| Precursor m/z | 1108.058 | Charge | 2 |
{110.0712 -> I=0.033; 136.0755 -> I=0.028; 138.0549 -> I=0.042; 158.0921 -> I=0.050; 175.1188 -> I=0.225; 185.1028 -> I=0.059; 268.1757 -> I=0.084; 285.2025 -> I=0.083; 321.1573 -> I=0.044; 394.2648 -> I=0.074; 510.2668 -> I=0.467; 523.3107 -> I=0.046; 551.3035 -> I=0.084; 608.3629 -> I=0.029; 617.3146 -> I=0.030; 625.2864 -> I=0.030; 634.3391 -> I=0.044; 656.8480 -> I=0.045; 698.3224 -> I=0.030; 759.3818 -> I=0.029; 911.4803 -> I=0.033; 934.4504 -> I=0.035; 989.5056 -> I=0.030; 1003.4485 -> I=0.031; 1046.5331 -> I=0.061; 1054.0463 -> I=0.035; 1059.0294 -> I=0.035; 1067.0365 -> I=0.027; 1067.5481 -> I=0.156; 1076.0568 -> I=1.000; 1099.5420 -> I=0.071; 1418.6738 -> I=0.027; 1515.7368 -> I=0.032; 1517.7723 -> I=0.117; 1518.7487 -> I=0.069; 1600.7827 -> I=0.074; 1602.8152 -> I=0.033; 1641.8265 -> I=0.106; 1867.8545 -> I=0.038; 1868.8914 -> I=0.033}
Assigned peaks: 110.0712 [imm. H], 136.0755 [imm. Y], 158.0921 [y1-17], 175.1188 [y1], 268.1757 [b2-17], 285.2025 [b2], 321.1573 [y2-17], 394.2648 [a3], 510.2668 [y4], 523.3107 [a4], 551.3035 [b4], 625.2864 [y5], 634.3391 [b5-64], 759.3818 [y13^2+], 1076.0568 [precursor-64^2+], 1099.5420 [precursor-17^2+], 1517.7723 [y13]
Proposed sequence: KRHEM(ox)PPHIYAITDTAYR
ID confidence: strong, 90%
Other possibilities: none
Modified residues: oxidation on M5 | Calculated monoisotopic mass: 2214.1004 Da | Protein: Myosin-9 (Myh9, Q8VDD5) | Measured neutral mass: 2214.101 Da

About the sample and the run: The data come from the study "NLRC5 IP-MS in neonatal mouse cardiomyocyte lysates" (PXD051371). organism=Mus musculus. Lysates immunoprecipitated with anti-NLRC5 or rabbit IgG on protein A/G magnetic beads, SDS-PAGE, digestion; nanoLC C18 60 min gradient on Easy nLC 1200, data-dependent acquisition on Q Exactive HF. Protein digestion was performed with trypsin. The fragmentation method was HCD, and the measurements were made on Q Exactive HF.